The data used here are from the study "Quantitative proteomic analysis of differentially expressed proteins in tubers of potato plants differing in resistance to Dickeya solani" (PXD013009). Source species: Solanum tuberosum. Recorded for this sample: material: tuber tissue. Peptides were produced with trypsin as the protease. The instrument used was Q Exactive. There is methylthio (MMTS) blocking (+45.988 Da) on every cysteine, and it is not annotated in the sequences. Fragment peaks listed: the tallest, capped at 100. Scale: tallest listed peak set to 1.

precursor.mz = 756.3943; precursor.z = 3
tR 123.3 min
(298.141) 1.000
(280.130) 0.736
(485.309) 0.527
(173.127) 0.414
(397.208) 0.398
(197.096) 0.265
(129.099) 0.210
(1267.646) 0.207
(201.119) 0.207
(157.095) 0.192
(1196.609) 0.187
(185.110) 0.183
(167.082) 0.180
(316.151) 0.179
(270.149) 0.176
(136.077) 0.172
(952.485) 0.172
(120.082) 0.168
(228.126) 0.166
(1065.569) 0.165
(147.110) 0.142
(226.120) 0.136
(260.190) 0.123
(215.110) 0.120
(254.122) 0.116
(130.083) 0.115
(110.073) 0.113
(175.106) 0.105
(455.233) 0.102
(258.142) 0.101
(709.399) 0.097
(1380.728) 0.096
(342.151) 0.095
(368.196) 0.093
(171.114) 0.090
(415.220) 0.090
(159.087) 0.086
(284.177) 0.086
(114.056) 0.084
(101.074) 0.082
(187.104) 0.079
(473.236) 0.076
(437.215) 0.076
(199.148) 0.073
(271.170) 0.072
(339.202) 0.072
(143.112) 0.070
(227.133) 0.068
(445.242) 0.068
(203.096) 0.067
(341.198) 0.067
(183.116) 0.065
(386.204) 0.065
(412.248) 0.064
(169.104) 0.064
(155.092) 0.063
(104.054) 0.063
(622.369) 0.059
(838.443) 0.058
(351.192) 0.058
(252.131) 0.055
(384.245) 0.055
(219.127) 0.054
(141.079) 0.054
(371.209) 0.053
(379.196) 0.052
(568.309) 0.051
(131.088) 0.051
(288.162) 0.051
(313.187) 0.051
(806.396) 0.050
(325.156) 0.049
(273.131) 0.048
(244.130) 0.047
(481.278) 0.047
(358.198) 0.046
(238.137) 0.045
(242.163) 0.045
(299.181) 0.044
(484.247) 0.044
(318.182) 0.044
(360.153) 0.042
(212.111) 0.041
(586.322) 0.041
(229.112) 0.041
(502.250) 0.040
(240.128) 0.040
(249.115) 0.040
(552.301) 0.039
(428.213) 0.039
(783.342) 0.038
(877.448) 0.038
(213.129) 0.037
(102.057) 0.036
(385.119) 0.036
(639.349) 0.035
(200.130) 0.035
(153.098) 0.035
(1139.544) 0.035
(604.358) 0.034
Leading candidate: (+42.01)-ATTVSSAGGLLAMLNESHPQLK (confidence 0.99)
Chemical formula: C97H163N27O33S
Intensity explained: 33%
Bond coverage: 13 of 21
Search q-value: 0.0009
From protein: 26S proteasome non-ATPase regulatory subunit 1 homolog (LOC102585142, M1BAD2)
Taxon: Solanum tuberosum
Neutral mass: 2266.161 Da
What each peak is: 104.05: M immonium; 110.07: H immonium; 114.06: b1; 298.14: b3-H2O; 316.15: b3; 339.20: int(PQL); 397.21: b4-H2O; 415.22: b4; 485.31: y4; 502.25: b5; 622.37: y5; 709.40: y6; 838.44: y7; 952.49: y8; 1065.57: y9; 1196.61: y10; 1267.65: y11; 1380.73: y12